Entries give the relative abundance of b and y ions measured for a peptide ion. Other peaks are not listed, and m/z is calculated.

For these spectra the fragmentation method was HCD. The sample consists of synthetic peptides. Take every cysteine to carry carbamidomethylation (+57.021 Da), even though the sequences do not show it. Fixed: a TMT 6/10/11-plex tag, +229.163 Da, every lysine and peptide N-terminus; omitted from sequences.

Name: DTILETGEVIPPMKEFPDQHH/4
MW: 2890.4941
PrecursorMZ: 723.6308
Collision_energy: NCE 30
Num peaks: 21
156.077 110 y1
293.136 30 y2
421.194 50 y3
446.245 20 b2
498.917 10 y10^3
531.268 240 y11^3
559.329 130 b3
633.274 40 y5
672.413 150 b4
699.345 10 y9^2
747.872 90 y10^2
780.342 10 y6
796.398 999 y11^2
801.456 200 b5
852.940 120 y12^2
902.503 90 b6
959.525 70 b7
995.506 20 y15^2
1088.567 210 b8
1187.636 100 b9
1300.720 40 b10

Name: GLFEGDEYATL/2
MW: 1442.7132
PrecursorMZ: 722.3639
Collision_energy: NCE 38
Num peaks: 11
132.102 90 y1
233.150 290 y2
287.192 50 b1
400.276 170 b2
547.344 240 b3
676.387 250 b4
733.408 120 b5
848.435 639 b6
977.478 999 b7
1140.541 180 b8
1211.578 60 b9

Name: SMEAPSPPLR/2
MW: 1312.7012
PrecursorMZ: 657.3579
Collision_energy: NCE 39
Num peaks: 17
175.119 939 y1
288.203 30 y2
317.202 440 b1
385.256 70 y3
448.243 310 b2
482.309 380 y4
569.341 50 y5
577.285 819 b3
648.322 999 b4
666.393 360 y6
737.430 470 y7
745.375 110 b5
832.407 559 b6
866.473 110 y8
929.460 10 b7
997.514 120 y9
1139.597 90 b9

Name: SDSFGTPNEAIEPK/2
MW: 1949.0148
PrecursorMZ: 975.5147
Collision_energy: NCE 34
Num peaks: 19
317.202 60 b1
376.276 90 y1
432.229 260 b2
473.328 999 y2
519.261 80 b3
602.371 150 y3
666.330 70 b4
715.455 50 y4
723.351 80 b5
786.492 50 y5
824.399 180 b6
915.535 10 y6
1035.495 20 b8
1126.631 80 y8
1164.537 40 b9
1235.574 40 b10
1284.700 10 y10
1348.658 20 b11
1477.701 20 b12

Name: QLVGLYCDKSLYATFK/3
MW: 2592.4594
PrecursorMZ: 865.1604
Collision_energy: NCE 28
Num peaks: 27
358.229 330 b1
376.276 170 y1
471.313 270 b2
523.344 90 y2
570.381 260 b3
624.392 120 y3
627.403 60 b4
695.429 180 y4
708.437 999 y8^2
740.487 110 b5
765.950 40 y9^2
768.436 110 b9^2
811.952 130 b10^2
845.966 90 y10^2
868.495 240 b11^2
903.550 40 b6
927.497 110 y11^2
950.026 140 b12^2
971.576 50 y6
984.039 40 y12^2
985.545 100 b13^2
1012.550 230 y13^2
1036.069 70 b14^2
1058.608 50 y7
1062.084 130 y14^2
1118.626 160 y15^2
1178.608 180 b8

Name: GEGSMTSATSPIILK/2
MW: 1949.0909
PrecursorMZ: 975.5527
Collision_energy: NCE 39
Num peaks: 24
287.192 160 b1
376.276 999 y1
416.234 360 b2
473.256 160 b3
489.360 699 y2
560.288 380 b4
602.444 420 y3
691.328 290 b5
715.528 30 y4
792.376 240 b6
812.581 400 y5
879.408 250 b7
899.613 150 y6
950.445 240 b8
1000.660 80 y7
1051.493 230 b9
1071.698 50 y8
1138.525 240 b10
1158.729 40 y9
1235.578 20 b11
1259.777 30 y10
1348.662 100 b12
1461.746 50 b13
1574.830 10 b14